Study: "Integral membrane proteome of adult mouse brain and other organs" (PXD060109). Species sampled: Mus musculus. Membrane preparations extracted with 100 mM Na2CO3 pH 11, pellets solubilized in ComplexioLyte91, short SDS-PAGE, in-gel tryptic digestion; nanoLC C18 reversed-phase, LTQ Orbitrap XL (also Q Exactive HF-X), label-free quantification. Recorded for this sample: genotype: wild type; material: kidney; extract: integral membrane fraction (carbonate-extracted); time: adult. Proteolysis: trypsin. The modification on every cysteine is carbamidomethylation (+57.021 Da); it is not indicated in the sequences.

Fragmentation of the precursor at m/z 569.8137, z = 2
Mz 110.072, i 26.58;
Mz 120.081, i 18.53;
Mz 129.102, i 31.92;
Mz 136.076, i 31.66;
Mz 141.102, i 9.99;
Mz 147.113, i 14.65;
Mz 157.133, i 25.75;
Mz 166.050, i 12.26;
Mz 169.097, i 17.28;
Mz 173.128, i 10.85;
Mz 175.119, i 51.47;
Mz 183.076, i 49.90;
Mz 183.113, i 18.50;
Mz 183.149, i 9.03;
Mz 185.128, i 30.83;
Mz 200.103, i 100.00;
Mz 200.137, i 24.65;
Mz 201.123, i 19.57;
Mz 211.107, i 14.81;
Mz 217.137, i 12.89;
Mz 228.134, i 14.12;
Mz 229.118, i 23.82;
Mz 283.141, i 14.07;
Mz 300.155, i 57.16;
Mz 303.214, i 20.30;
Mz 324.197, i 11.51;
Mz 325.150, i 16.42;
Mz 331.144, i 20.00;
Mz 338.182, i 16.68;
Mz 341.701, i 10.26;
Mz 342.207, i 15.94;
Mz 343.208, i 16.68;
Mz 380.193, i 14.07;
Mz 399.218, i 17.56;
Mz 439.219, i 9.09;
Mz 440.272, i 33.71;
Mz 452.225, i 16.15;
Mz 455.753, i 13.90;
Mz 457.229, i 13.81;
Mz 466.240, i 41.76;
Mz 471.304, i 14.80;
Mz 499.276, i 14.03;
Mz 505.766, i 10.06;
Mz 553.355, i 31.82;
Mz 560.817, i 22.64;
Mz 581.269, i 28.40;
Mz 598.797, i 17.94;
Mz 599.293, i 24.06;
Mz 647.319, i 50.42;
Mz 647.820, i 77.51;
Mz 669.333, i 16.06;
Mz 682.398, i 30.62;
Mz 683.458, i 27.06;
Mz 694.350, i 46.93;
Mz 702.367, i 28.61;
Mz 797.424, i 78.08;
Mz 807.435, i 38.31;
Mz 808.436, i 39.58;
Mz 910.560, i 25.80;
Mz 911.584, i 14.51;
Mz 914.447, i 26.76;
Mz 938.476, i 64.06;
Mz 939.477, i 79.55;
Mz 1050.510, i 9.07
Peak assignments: imm(H) at 110.07; y1-H2O at 129.10; y1 at 147.11; a2 at 201.12; b2-H2O at 211.11; b2 at 229.12; y2 at 303.21; b3-H2O at 324.20; y5++ at 341.70; b3 at 342.21; ELH internal at 380.19; y6++ at 399.22; b4-H2O at 439.22; y3 at 440.27; y7++ at 455.75; b4 at 457.23; y8++ at 499.28; y4 at 553.36; prec-H2O++ at 560.82; y5 at 682.40; y6 at 797.42
Best candidate: (+27.99)-LSLDELHRK (probable, 85%)
Mods: formylation on the N-terminus; Elemental formula: C49H83N15O16; Theoretical neutral mass: 1137.6142 Da; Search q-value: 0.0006; From protein: Sodium/potassium-transporting ATPase subunit alpha-1 (Atp1a1, Q8VDN2); Protein positions: 46-54; Species: Mus musculus; Order not fixed by the main ion series: none